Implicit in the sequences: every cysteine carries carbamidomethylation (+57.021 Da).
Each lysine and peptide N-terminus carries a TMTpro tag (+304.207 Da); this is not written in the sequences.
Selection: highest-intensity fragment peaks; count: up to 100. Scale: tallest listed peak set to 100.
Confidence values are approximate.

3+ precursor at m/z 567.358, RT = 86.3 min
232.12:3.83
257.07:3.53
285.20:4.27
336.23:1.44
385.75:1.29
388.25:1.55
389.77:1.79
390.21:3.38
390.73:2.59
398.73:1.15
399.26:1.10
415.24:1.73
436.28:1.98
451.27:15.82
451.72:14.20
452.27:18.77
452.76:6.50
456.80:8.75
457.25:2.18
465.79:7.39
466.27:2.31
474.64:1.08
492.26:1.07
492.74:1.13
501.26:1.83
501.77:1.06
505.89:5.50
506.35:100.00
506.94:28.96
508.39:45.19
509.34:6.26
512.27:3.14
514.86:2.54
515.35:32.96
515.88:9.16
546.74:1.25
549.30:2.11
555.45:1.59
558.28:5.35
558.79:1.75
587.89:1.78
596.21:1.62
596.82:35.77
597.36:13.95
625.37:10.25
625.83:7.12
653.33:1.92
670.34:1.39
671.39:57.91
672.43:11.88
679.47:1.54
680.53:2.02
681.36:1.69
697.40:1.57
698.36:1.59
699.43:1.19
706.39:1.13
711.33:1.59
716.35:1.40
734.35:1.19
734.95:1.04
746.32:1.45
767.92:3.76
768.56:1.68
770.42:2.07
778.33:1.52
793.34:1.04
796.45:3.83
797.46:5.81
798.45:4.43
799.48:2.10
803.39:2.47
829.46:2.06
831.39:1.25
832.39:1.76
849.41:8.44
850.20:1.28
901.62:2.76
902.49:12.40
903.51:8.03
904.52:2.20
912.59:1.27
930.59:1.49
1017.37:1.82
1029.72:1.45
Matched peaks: 451.27 is y(1) +K | 508.39 is y(2) +G | 671.39 is y(3) +Y | 770.42 is y(4) +V | 549.30 is y(7)++ +ILT | 829.46 is b(6) | 465.79 is b(7)++ +T | 515.35 is b(8)++ +V | 596.82 is b(9)++ +Y | 625.37 is b(10)++ +G | 456.80 is b(7)-H2O++ | 506.35 is b(8)-H2O++ | 509.34 is y(2) M+1 | 672.43 is y(3) M+1
Plausible peptides: {"LGGAILTVYGK": "99%"}
Modified residues: only the fixed ones
Elemental formula: C67[13C]14H136N14[15N]4O20
Theoretical neutral mass: 1699.0529 Da
Cleavages seen: 6 of 10
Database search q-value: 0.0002
Protein: Putative integrin-like protein (KY5_4223c, A0A291QC08)
Protein's organism: Streptomyces formicae
Measured neutral mass: 1699.052 Da

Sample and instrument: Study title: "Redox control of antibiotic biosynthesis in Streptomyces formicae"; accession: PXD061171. The sample was taken from Streptomyces formicae. Experimental condition: material: whole-cell biomass; medium: SFM agar; time: 5 days growth. The protease used was trypsin. How were the spectra acquired? On Orbitrap Eclipse, using CID. Fragment masses are of low resolution, good to about 0.5 m/z.